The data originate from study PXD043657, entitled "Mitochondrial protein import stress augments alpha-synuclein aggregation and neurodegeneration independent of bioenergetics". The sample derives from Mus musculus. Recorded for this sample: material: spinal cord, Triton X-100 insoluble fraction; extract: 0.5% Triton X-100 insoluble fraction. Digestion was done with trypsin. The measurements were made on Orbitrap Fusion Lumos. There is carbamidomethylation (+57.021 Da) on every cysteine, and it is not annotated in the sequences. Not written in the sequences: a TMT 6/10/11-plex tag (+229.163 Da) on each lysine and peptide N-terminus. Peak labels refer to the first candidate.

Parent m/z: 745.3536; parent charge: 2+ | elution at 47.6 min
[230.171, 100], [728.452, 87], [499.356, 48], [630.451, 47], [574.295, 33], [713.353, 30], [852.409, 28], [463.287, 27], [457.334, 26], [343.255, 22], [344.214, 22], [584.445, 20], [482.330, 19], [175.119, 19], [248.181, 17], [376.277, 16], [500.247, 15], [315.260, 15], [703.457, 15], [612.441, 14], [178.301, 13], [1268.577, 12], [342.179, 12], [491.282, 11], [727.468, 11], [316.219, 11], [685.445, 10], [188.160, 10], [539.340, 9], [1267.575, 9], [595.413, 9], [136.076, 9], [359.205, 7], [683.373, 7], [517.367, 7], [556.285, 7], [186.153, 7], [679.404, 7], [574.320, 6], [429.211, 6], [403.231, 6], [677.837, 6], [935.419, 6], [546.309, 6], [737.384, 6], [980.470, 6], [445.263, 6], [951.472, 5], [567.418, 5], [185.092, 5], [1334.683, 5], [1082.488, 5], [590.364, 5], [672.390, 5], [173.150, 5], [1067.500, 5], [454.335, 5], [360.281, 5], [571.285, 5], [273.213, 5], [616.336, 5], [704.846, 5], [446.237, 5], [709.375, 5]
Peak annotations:
y1 175.119
y3 359.205
y4 446.237
y5 574.295
b1 344.214
b2 491.282
y3-NH3 342.179
y4-NH3 429.211
y5-H2O 556.285
y8-CH4SO 935.419
y9-CH4SO 1082.488
b3-CH4SO 574.320
b4-CH4SO 737.384
b5-CH4SO 852.409
b6-CH4SO 980.470
b7-CH4SO 1067.500
a1 316.219
a2 463.287
parent-CH4SO++ 713.353
immonium Y 136.076
tag ion 230.171
Proposed peptides:
  NFM[+15.9949]YDQSPSR, 0.99
Mods: oxidation on M3
Backbone bonds with an ion: 6 of 9
Source protein: Nuclear distribution protein nudE homolog 1 (Nde1, Q9CZA6)
Precursor neutral mass: 1488.693 Da
Order not fixed by the main ion series: M3-D5, P8-S9